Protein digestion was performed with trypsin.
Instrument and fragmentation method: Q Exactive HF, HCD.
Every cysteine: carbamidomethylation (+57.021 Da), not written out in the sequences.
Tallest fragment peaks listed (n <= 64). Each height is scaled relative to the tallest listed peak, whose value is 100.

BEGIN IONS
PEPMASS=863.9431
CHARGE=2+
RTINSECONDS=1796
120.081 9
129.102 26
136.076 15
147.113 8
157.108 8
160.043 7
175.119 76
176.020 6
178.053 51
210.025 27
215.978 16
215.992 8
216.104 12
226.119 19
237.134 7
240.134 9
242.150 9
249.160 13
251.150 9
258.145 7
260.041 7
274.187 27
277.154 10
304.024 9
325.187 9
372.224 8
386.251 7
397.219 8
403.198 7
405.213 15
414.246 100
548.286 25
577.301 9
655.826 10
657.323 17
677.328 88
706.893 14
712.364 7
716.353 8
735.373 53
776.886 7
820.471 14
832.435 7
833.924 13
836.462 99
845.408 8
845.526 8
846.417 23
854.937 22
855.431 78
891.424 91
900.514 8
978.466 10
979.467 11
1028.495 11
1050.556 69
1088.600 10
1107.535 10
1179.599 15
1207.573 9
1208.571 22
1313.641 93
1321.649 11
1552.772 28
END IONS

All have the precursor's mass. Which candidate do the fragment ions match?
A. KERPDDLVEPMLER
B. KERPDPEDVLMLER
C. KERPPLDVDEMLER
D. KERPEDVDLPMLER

The answer is C, KERPPLDVDEMLER.

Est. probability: 99%
Labelled peaks:
- 157.11: y1-18
- 175.12: y1
- 240.13: b2-18
- 258.15: b2
- 386.25: a3
- 397.22: b3-17
- 414.25: b3
- 548.29: y4
- 655.83: b11^2
- 657.32: y11^2
- 677.33: y5
- 712.36: b12^2
- 735.37: y12^2
- 776.89: b13^2
- 836.46: b7
- 854.94: precursor-18^2
- 855.43: precursor-17^2
- 891.42: y7
- 1050.56: b9
- 1179.60: b10
- 1313.64: y11
- 1552.77: b13